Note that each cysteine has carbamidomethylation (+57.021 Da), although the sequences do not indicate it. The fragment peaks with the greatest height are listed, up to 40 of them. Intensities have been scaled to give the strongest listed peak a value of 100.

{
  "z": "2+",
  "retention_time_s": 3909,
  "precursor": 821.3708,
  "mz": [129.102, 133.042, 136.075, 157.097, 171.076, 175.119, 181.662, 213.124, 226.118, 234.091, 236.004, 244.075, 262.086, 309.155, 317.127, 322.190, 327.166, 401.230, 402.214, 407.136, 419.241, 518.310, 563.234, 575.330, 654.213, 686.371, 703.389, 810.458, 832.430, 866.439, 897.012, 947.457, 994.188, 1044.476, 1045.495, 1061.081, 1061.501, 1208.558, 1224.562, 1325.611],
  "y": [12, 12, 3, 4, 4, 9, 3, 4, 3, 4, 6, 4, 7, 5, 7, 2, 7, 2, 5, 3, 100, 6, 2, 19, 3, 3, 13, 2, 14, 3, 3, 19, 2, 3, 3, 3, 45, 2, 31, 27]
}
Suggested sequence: GVCTYNDEQGVPFR
Certainty: 99%
Calculated mass: 1640.7253 Da
Precursor mass error: +1.1 ppm
Backbone bonds with an ion: 12 of 13
Protein's organism: Mycobacterium tuberculosis
Measured neutral mass: 1640.727 Da
Labelled peaks: a(2) (129.102), Imm-C(cam) (133.042), Imm-Y (136.075), b(2) (157.097), y(1) (175.119), internal CT-CO (234.091), internal CT-H2O (244.075), internal CT (262.086), b(3) (317.127), y(2) (322.190), y(3)-H2O (401.230), y(3)-NH3 (402.214), y(3) (419.241), y(4) (518.310), y(5) (575.330), y(6) (703.389), y(7) (832.430), y(8) (947.457), y(9)-NH3 (1044.476), y(9) (1061.501), y(10) (1224.562), y(11) (1325.611)

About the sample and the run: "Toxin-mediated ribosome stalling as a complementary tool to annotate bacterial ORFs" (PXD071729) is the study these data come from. The sample derives from Mycobacterium tuberculosis H37Rv. Digested with trypsin. The mass spectrometer used for acquisition was Orbitrap Eclipse.